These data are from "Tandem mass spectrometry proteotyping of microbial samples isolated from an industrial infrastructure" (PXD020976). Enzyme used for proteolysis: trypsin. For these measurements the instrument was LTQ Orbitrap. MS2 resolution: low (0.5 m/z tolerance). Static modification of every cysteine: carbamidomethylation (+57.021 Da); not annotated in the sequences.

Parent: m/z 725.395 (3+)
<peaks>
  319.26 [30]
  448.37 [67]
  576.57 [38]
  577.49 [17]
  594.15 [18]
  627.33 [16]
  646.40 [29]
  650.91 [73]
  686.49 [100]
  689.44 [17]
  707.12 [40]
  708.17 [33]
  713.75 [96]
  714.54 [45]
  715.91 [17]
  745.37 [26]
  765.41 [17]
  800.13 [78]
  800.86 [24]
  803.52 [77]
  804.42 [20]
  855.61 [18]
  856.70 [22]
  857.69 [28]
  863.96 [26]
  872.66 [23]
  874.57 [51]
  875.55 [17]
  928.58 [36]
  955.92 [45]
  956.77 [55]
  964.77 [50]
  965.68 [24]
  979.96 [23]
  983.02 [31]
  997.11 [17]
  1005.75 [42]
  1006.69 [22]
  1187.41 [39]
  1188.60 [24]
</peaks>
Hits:
1) VFNTALVEALELANLQETAK (confident)
Modified residues: none | Matched intensity: 54% | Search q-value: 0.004 | Protein match: Succinate dehydrogenase flavoprotein subunit (sdhA, A0AA86J2A2) | Position in protein: 510-529
Marked peaks: y3 (319.26) | y4 (448.37) | y5 (576.57) | y5 iso1 (577.49) | b6 (646.40) | y12²⁺ or b12²⁺ (650.91) | b13²⁺ (686.49) | y6 (689.44) | b7 (745.37) | y14²⁺ (765.41) | b15²⁺ (800.13) | y7 (803.52) | y7 iso1 (804.42) | b16²⁺ (863.96) | y8 or b8 (874.57) | b17²⁺ (928.58) | y18²⁺ (964.77) | b19-H2O²⁺ (1005.75)